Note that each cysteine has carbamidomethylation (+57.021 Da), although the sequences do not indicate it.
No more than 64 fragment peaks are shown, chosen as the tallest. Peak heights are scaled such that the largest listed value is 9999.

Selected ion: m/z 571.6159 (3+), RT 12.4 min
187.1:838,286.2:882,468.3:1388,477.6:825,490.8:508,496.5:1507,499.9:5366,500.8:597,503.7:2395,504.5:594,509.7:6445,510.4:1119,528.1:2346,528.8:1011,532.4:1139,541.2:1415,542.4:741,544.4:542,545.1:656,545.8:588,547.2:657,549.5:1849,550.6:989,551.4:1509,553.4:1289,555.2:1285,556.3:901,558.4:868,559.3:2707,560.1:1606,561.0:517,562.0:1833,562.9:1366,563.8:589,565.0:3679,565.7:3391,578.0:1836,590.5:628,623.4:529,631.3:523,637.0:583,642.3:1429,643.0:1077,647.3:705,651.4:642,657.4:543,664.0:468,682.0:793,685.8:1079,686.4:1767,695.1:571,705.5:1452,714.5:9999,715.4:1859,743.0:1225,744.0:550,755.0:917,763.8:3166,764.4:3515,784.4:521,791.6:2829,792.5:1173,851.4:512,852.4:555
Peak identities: y9^2+ 499.9 | y10^2+ 549.5 | y11^2+ 578.0 | y12^2+ 642.3 | y13^2+ 685.8 | y14^2+ 714.5 | y15^2+ 763.8 | y15^3+ 509.7 | b2 187.1 | b3 286.2 | b6 559.3 | b6-H2O 541.2 | p-H2O^3+ 565.7
Potential peptides:
1. GEVGSEGVPPAAEEEKK: 90%
Elemental formula: C72H117N19O29
Calculated monoisotopic mass: 1711.8265 Da
Precursor error: -0.3 ppm
Intensity explained: 41%
Bond coverage: 7 of 16
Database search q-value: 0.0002
Precursor neutral mass: 1711.826 Da

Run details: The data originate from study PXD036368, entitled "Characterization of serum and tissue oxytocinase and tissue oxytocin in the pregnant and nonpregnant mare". The sample was taken from Equus caballus. The peptides result from digestion with trypsin. Recorded on Orbitrap Fusion. Low-resolution MS/MS; allow 0.5 m/z on fragment masses.